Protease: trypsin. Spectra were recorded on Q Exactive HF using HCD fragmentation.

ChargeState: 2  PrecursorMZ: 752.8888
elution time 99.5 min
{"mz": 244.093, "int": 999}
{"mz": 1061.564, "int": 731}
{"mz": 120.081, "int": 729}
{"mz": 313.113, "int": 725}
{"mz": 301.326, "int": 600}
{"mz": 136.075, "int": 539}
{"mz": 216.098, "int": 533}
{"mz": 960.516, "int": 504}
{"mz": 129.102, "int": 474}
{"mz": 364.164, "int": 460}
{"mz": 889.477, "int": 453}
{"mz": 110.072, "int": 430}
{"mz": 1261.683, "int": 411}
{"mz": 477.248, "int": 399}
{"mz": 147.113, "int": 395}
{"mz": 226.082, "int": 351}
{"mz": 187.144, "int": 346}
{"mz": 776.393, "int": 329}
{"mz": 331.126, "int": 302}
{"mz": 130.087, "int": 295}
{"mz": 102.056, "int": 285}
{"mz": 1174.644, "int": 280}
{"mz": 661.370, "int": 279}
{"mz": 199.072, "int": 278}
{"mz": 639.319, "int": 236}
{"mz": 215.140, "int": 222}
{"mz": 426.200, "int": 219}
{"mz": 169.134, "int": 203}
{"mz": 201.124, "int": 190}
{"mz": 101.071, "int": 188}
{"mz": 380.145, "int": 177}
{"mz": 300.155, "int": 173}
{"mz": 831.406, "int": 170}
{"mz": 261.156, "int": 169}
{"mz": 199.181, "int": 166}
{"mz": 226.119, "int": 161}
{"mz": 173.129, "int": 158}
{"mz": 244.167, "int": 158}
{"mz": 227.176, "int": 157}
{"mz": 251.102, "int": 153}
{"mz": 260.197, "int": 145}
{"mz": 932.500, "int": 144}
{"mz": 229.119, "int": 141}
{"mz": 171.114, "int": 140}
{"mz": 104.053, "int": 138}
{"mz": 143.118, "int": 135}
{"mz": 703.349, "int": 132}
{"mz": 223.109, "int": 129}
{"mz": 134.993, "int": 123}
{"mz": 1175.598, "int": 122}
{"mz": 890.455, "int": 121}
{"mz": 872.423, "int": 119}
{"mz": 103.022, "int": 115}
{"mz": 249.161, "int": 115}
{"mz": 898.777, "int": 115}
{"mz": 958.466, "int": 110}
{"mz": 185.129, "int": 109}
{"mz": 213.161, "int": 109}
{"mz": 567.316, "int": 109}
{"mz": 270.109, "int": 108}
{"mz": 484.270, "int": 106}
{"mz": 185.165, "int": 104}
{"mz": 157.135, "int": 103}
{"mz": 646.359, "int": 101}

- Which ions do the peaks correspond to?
  147.113 [y1]; 261.156 [y2]; 364.164 [y3]; 477.248 [y4]; 661.370 [y6]; 776.393 [y7]; 889.477 [y8]; 960.516 [y9]; 1061.564 [y10]; 1174.644 [y11]; 1261.683 [y12]; 244.093 [b2]; 331.126 [b3]; 129.102 [y1-H2O]; 130.087 [y1-NH3]; 226.082 [b2-H2O]; 313.113 [b3-H2O]; 426.200 [b4-H2O]; 216.098 [a2]; 157.135 [AL-CO internal]; 173.129 [SL-CO internal]; 185.129 [AL internal]; 187.144 [LT-CO internal]; 199.181 [LI-CO internal]; 201.124 [SL internal]; 215.140 [LT internal]; 227.176 [LI internal]; 229.119 [LD internal]; 300.155 [ALD internal]; 102.056 [imm(E)]

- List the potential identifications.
  NESLTALDALICNK (prob. 99%)

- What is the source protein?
  Plexin-C1 (Plxnc1, Q9QZC2), residues 1056 to 1069.

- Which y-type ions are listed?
  y1, y2, y3, y4, y6, y7, y8, y9, y10, y11 and y12.

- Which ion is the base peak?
  What appears at m/z 244.093 is b2, namely the first 2 residues (NE), charge 1+.